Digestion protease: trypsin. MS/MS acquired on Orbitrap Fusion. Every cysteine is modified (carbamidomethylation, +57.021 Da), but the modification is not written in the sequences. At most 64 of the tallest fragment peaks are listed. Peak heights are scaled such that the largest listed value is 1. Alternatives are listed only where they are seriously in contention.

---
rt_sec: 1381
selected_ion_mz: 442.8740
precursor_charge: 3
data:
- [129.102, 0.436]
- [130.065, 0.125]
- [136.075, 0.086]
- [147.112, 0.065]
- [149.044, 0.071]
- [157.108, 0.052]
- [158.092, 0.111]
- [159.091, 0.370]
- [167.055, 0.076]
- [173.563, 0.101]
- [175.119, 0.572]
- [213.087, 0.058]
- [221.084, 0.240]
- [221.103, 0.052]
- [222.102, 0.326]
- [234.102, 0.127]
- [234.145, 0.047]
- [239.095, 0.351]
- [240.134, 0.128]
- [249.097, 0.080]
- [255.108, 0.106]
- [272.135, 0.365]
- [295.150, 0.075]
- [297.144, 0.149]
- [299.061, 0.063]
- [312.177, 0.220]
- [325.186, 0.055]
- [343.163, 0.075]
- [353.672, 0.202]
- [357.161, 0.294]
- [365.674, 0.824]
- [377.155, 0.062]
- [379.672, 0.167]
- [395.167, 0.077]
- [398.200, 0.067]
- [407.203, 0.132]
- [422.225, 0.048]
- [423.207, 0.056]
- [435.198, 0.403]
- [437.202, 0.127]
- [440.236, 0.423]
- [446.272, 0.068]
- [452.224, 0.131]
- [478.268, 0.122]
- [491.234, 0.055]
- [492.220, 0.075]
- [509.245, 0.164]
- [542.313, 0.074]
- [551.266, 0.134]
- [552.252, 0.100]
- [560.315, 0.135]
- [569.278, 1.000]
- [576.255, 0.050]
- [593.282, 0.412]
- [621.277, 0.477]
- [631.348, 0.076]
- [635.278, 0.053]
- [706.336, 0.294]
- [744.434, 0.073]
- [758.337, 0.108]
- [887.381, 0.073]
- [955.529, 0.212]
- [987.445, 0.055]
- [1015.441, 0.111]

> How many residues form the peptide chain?
A total of 9 residues.

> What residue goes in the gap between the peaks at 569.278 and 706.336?
The gap is 137.058, which matches histidine (H), residue mass 137.059.

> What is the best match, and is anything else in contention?
RDYWHEQHR [0.99]

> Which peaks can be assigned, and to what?
175.119: y1 | 312.177: y2 | 440.236: y3 | 569.278: y4 | 706.336: y5 | 353.672: y5++ | 272.135: b2 | 435.198: b3 | 621.277: b4 | 758.337: b5 | 379.672: b5++ | 887.381: b6 | 1015.441: b7 | 157.108: y1-H2O | 158.092: y1-NH3 | 295.150: y2-NH3 | 422.225: y3-H2O | 423.207: y3-NH3 | 551.266: y4-H2O | 552.252: y4-NH3 | 255.108: b2-NH3 | 407.203: a3 | 593.282: a4 | 987.445: a7 | 437.202: p-NH3+++ | 377.155: internal HEQ-H2O | 395.167: internal HEQ | 136.075: imm(Y) | 159.091: imm(W)